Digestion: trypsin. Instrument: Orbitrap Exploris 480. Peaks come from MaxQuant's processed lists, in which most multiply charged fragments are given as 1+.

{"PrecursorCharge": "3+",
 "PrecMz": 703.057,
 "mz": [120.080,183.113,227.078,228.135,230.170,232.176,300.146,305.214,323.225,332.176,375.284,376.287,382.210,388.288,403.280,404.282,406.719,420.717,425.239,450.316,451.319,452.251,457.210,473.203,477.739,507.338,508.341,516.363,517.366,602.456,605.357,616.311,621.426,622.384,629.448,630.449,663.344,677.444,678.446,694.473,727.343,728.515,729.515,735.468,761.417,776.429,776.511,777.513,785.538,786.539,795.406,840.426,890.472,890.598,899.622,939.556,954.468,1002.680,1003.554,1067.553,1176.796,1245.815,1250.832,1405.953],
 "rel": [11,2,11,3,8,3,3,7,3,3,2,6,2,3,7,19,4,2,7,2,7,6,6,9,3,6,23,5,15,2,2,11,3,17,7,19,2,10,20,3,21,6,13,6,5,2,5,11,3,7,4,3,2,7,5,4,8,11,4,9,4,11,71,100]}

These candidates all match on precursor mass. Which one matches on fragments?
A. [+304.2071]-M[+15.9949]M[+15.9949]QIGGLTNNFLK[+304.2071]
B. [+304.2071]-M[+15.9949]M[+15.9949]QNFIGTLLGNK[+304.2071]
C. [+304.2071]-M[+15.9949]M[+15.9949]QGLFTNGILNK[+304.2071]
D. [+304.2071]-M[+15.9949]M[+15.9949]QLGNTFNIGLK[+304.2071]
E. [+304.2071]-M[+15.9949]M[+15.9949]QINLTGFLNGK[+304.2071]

The answer is E, [+304.2071]-M[+15.9949]M[+15.9949]QINLTGFLNGK[+304.2071].

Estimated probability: 99%
Peak assignments: {"120.08": "F immonium", "305.21": "whole tag", "451.32": "y1", "452.25": "b1", "508.34": "y2", "605.36": "y3-17", "622.38": "y3", "663.34": "b3-64", "727.34": "b3", "735.47": "y4", "776.43": "b4-64", "840.43": "b4", "890.47": "b5-64", "939.56": "y6", "954.47": "b5", "1003.55": "b6-64", "1067.55": "b6"}